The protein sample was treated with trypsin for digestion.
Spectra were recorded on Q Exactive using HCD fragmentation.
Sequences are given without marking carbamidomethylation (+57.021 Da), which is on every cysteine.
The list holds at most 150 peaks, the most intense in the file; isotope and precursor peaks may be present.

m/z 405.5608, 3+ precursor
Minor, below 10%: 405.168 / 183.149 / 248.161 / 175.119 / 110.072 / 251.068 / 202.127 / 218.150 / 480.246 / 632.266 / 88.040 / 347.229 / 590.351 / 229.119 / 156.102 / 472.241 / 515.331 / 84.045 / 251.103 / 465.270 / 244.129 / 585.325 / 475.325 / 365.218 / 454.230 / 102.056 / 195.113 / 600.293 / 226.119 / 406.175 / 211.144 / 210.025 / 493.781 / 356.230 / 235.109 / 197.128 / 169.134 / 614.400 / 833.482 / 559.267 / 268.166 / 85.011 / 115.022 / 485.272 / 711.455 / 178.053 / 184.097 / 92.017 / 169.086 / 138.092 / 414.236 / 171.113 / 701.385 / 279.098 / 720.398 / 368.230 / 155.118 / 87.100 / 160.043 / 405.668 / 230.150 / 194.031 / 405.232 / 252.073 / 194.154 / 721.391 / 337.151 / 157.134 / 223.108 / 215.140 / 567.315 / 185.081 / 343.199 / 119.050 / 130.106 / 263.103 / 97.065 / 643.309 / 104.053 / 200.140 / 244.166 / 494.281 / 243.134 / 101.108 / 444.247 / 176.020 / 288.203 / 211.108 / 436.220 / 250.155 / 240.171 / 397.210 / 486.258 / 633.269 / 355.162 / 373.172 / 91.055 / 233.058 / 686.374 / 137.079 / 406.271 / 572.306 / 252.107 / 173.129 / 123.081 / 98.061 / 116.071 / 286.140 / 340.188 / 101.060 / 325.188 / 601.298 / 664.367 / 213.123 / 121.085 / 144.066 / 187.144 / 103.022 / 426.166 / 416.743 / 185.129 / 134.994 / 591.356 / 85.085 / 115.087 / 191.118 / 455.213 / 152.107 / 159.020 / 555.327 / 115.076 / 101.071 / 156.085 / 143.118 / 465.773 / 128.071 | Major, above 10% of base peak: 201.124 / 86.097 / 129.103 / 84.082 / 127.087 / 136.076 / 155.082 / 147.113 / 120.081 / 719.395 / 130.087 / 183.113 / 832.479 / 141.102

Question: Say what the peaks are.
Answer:
mz,ion
84.045,E-18 immonium
84.082,K-17 immonium
85.085,K-17 immonium iso1
86.097,L/I immonium
87.100,L/I immonium iso1
88.040,a1
101.108,K immonium
102.056,E immonium
116.071,y2-17(2+)
129.103,y1-18
130.087,y1-17
130.106,y1-18 iso1
147.113,y1
201.124,a2
202.127,a2 iso1
211.108,b2-18
229.119,b2
230.150,y2-18
248.161,y2
268.166,internal LGP
286.140,b3
340.188,internal PLE
343.199,internal DKV
347.229,y3
355.162,internal EDK-18
373.172,internal EDK
397.210,internal GPLE
416.743,y7(2+)
444.247,internal DKVT
455.213,internal PLED
465.270,y8(2+)
465.773,y8(2+) iso1
472.241,internal EDKV
475.325,y4
485.272,y9-17(2+)
486.258,internal LEDK
493.781,y9(2+)
494.281,y9(2+) iso1
590.351,y5
591.356,y5 iso1
701.385,y6-18
719.395,y6
720.398,y6 iso1
832.479,y7
833.482,y7 iso1

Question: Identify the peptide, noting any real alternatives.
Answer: DLGPLEDKVTK
Confidence: secure
Other possibilities: -

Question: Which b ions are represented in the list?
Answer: b2 and b3.

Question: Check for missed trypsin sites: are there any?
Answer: Missed sites: 1, after K8.

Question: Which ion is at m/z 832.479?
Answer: What appears at m/z 832.479 is y7, namely the last 7 residues (LEDKVTK), charge 1+.

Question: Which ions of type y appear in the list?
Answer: y1, y2, y3, y4, y5, y6, y7, y8 and y9.